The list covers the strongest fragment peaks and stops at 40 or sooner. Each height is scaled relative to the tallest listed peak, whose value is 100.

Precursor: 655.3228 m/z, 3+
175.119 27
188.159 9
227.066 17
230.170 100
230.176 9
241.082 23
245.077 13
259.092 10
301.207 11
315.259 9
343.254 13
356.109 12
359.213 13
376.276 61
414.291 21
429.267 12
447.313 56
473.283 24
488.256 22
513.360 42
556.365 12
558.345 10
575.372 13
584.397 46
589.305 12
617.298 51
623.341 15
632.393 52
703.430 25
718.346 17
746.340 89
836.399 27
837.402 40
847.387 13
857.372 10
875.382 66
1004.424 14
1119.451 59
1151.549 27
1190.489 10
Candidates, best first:
1) [TMT6plex]-EEEEEEDAAAGQAK[TMT6plex], probability 0.99
Molecular formula: C75[13C]8H132N18[15N]2O34
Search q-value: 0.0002
From protein: Calreticulin (CALR, P28491)
Organism: Sus scrofa
Residues whose order the peaks leave open: none
Identified fragments:
m/z 227.066: internal ED-H2O
m/z 230.170: intact tag
m/z 241.082: internal EE-H2O
m/z 245.077: internal ED
m/z 259.092: internal EE
m/z 359.213: b1
m/z 376.276: y1
m/z 447.313: y2
m/z 488.256: b2
m/z 558.345: y3-NH3
m/z 575.372: y3
m/z 589.305: a3
m/z 617.298: b3
m/z 632.393: y4
m/z 703.430: y5
m/z 718.346: a4
m/z 746.340: b4
m/z 847.387: a5
m/z 857.372: b5-H2O
m/z 875.382: b5
m/z 1004.424: b6
m/z 1119.451: b7
m/z 1190.489: b8

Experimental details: This one is from Sus scrofa domesticus. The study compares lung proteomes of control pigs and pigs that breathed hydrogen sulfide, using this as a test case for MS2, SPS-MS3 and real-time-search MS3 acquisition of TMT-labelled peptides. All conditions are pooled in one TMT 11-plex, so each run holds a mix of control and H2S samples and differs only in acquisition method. Recorded for this sample: material: lung tissue; tmt mix: control and hydrogen sulfide inhalation lung samples; fraction: fraction 4. Protease used: trypsin. The spectra come from Orbitrap Fusion Lumos, and fragmentation was by HCD.